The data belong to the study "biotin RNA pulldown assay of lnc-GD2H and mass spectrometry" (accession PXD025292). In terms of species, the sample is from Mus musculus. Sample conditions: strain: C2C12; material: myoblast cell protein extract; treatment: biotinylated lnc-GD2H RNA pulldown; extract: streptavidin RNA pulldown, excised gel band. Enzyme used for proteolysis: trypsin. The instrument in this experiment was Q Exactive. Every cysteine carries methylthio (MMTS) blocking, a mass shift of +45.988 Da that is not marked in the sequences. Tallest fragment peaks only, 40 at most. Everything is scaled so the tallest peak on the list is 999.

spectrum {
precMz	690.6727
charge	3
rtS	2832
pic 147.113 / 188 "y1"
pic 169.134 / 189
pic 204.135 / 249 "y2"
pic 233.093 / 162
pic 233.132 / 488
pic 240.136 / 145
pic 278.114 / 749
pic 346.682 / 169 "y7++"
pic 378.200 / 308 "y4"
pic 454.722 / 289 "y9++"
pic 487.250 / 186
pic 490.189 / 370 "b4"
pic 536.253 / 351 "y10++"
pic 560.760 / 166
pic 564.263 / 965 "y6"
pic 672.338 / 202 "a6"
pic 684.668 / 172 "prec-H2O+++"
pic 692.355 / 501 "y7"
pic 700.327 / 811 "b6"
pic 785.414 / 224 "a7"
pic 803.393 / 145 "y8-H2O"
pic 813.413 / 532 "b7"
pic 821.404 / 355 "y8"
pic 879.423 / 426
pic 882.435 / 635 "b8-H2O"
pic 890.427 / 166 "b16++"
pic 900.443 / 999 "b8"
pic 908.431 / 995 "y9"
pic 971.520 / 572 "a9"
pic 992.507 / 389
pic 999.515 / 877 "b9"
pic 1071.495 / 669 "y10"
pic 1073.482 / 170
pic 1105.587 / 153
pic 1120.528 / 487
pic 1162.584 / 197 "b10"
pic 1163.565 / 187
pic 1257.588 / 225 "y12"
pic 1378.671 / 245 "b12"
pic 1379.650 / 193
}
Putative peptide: [+42.0106]-ACARPLISVYSEKGESSGK
Certainty: 99%
Other possibilities: n/a
PTMs: acetylation on the N-terminus | Molecular formula: C87H144N24O30S2 | Backbone bonds with an ion: 13 of 18 | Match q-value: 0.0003 | Precursor neutral mass: 2068.996 Da | Order not shown by the fragments: A1-R4, P5-L6, G14-E15